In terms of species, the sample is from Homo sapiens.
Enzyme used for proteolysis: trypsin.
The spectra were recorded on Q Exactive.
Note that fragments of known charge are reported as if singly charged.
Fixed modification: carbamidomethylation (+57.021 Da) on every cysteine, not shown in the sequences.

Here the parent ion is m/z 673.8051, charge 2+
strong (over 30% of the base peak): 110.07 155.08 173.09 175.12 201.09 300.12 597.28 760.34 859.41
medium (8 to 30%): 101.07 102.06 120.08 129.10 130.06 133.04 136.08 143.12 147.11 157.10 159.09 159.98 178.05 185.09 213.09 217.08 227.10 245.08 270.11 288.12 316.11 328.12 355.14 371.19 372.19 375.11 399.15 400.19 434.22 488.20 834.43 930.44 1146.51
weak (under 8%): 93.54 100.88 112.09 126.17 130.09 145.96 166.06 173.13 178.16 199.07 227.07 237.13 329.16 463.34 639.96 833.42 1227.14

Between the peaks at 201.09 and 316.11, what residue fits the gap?
Gap: 115.02 | Match: aspartate (D) | Residue mass: 115.03

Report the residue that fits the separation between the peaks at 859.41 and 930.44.
The observed gap, 71.03, agrees with the residue mass of alanine (A), 71.04.

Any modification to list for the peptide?
No, none to report.

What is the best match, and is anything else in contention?
AEDTAVYYCVR
Confidence: almost certain

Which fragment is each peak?
y1 = 175.12, y3 = 434.22, y4 = 597.28, y5 = 760.34, y6 = 859.41, y7 = 930.44, y9 = 1146.51, b2 = 201.09, b3 = 316.11, b5 = 488.20, b4-H2O = 399.15, a2 = 173.09, a3 = 288.12, int. DT-H2O = 199.07, int. DT = 217.08, int. ED-H2O = 227.07, int. ED = 245.08, imm(E) = 102.06, imm(R-NH3) = 112.09, imm(C(cam)) = 133.04, imm(Y) = 136.08

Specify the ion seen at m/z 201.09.
m/z 201.09 is labelled b2, which refers to the first 2 residues (AE), charge 1+.

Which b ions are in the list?
b2, b3 and b5.

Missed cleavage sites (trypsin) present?
Zero missed sites.

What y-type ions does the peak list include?
y1, y3, y4, y5, y6, y7 and y9.